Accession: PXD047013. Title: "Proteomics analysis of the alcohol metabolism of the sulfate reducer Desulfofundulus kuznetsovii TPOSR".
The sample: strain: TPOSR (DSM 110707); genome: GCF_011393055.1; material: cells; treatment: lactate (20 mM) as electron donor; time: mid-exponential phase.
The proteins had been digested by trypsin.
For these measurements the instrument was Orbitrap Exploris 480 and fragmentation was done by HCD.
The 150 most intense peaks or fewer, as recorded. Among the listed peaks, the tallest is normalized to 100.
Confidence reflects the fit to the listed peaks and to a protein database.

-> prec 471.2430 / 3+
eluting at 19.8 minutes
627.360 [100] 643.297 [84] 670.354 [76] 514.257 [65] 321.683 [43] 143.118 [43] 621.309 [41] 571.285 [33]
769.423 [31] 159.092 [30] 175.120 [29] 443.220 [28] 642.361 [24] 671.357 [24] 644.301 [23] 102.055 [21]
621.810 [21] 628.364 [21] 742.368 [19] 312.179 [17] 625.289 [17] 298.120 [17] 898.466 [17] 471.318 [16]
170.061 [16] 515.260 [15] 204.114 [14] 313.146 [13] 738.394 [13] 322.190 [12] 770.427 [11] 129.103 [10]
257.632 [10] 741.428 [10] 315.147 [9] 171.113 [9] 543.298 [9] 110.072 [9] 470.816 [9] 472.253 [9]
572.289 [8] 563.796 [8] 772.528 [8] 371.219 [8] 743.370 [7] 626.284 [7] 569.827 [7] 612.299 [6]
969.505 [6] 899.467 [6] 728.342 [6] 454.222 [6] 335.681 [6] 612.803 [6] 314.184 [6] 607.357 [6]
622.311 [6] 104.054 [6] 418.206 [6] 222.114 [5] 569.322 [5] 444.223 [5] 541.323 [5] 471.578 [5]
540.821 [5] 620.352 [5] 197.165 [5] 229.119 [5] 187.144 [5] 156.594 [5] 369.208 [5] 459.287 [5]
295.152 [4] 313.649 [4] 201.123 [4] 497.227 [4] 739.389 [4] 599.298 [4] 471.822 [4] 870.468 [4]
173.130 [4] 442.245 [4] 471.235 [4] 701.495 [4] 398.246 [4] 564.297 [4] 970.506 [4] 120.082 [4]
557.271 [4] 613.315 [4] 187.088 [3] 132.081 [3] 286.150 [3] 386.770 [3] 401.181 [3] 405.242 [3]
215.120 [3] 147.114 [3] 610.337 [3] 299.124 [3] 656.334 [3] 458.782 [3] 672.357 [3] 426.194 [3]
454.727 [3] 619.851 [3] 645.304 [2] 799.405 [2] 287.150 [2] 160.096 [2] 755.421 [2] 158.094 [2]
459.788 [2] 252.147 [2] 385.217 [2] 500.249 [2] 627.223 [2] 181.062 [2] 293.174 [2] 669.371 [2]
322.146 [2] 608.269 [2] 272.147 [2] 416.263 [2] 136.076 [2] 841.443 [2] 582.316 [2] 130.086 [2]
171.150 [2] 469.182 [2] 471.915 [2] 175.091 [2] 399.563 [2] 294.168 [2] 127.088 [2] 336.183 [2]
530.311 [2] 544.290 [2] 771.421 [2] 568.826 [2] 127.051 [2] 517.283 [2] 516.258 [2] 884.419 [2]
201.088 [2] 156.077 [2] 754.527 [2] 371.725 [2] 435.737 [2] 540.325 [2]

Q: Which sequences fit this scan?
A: GIDREVVEAMHR, 0.99

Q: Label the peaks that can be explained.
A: y1 175.120 | y2 312.179 | y2^2 156.594 | y3 443.220 | y3^2 222.114 | y4 514.257 | y4^2 257.632 | y5 643.297 | y6 742.368 | y7 841.443 | y9^2 563.796 | y10^2 621.309 | b2 171.113 | b4 442.245 | b5 571.285 | b5^2 286.150 | b6 670.354 | b6^2 335.681 | b7 769.423 | b7^2 385.217 | b8 898.466 | b9 969.505 | y1-17 158.094 | y2-18 294.168 | y2-17 295.152 | y3-17 426.194 | y4-17 497.227 | y5-18 625.289 | y5-18^2 313.146 | y10-18^2 612.299 | a2 143.118 | a6 642.361 | a7 741.428 | a8 870.468 | EA internal 201.088 | ID-28 internal 201.123 | ID internal 229.119 | DRE internal 401.181 | DREV internal 500.249 | E immonium 102.055 | M immonium 104.054 | H immonium 110.072 | y5-18^2 13C 313.649 | b6^2 13C 336.183 | y3 13C 444.223 | y4 13C 515.260 | y9^2 13C 564.297 | b5 13C 572.289 | y10-18^2 13C 612.803 | y10^2 13C 621.810 | y10^2 13C2 622.311 | y5 13C 644.301 | y5 13C2 645.304 | b6 13C 671.357 | b6 13C2 672.357 | y6 13C 743.370 | b7 13C 770.427 | b8 13C 899.467 | b9 13C 970.506

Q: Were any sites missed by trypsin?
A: The peptide has 1, after R4.

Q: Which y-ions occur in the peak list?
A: y1, y2, y3, y4, y5, y6, y7, y9 and y10.